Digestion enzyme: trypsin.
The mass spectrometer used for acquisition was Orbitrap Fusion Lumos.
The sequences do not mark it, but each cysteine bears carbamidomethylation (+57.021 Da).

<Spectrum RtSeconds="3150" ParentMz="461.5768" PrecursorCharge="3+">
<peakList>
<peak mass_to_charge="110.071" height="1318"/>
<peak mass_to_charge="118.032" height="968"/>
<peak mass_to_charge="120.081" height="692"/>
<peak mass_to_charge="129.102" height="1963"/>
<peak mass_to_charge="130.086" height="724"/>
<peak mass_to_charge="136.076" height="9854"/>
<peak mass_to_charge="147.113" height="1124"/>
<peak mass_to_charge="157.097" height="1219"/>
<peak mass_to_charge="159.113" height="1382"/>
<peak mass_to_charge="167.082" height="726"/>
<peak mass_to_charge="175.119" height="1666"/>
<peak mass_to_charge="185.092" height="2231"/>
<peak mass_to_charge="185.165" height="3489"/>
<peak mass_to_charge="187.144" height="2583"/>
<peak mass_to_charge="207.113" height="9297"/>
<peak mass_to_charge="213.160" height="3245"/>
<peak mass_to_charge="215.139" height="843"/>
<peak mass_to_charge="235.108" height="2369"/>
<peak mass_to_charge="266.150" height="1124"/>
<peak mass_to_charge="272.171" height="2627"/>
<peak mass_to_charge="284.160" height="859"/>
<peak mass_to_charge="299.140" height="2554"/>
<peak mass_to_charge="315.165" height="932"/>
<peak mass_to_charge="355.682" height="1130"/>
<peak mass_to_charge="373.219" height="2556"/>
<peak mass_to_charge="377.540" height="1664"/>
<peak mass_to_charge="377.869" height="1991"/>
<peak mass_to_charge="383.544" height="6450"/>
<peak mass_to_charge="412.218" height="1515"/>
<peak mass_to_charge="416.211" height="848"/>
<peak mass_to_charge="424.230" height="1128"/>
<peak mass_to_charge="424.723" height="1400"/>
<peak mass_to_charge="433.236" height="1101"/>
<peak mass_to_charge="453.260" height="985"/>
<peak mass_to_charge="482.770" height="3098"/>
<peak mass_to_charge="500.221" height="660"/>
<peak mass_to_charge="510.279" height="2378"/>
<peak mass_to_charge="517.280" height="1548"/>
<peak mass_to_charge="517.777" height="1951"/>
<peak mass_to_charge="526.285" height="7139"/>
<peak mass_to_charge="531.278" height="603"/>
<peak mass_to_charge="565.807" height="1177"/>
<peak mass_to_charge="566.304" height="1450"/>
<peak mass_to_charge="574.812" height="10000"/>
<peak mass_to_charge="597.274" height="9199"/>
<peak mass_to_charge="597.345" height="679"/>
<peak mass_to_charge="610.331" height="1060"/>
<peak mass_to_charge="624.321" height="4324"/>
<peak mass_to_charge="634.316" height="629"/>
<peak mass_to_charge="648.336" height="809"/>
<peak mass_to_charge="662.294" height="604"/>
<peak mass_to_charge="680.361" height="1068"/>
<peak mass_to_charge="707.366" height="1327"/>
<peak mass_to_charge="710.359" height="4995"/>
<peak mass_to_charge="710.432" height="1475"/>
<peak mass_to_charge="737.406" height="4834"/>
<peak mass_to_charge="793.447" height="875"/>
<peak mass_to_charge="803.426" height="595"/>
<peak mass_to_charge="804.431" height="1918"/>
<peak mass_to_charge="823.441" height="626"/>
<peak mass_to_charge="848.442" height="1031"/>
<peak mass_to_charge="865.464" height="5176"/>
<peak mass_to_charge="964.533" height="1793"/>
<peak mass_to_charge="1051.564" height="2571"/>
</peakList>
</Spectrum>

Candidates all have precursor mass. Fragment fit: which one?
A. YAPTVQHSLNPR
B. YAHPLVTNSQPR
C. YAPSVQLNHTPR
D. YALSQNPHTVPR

Choose C, YAPSVQLNHTPR. b and y ions matched in the spectrum: 7 for A, 5 for B, 15 for C and 5 for D.

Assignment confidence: high
Ion assignments: {"574.812": "y10(2+)", "136.076": "imm Y", "207.113": "a2", "526.285": "y9(2+)", "383.544": "y10(3+)", "865.464": "y7", "737.406": "y6", "624.321": "y5", "482.770": "y8(2+)", "272.171": "y2", "1051.564": "y9", "373.219": "y3", "510.279": "y4", "235.108": "b2", "185.092": "int(PS)", "517.777": "y9-17(2+)", "964.533": "y8", "175.119": "y1", "517.280": "y9-18(2+)", "412.218": "int(PSVQ)", "566.304": "y10-17(2+)", "424.723": "y7-17(2+)", "110.071": "imm H", "157.097": "int(PS-28)", "565.807": "y10-18(2+)", "424.230": "y7-18(2+)", "266.150": "int(PSV-18)", "433.236": "y7(2+)", "610.331": "y11(2+)", "848.442": "y7-17", "315.165": "int(SVQ)", "284.160": "int(PSV)", "167.082": "int(PS-18)"}